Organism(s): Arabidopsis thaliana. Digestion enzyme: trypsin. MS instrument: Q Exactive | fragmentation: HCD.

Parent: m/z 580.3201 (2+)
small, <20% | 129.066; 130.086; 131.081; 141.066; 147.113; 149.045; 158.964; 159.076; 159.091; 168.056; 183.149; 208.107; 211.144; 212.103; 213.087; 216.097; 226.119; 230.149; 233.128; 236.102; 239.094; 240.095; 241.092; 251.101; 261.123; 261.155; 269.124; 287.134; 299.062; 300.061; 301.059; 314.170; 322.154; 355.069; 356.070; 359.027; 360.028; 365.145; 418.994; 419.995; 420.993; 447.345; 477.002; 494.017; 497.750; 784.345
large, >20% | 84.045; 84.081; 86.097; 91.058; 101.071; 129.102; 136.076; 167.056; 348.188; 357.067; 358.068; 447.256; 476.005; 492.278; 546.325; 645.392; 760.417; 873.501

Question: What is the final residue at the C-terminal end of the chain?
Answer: The residue is lysine (K).

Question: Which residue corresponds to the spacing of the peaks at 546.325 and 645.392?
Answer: The spacing of 99.067 matches valine (V), whose residue mass is 99.068.

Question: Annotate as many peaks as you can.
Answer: y1 +K 147.113 | y2 +N 261.155 | y3 +S 348.188 | y4 +V 447.256 | y5 +V 546.325 | y6 +V 645.392 | y7 +D 760.417 | y8 +L 873.501 | b2 +AS 159.076 | b3 +Q 287.134 | y1-18 129.102 | y1-17 130.086 | y9-18^2+ 492.278 | b2-18 141.066 | b3-18 269.124 | a2 131.081 | int. DVV 314.170 | imm. Q-17 84.045 | imm. K-17 84.081 | imm. L/I 86.097 | imm. Q 101.071

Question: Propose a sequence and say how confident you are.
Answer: ASQLDVVVSNK
P(correct): 0.99

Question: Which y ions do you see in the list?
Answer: y1, y2, y3, y4, y5, y6, y7 and y8.

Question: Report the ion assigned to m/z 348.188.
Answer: Peak m/z 348.188 -> y3: the last 3 residues (SNK), charge 1+.

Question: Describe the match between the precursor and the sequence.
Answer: Theory gives m/z 580.3195; the error is then +1.0 ppm.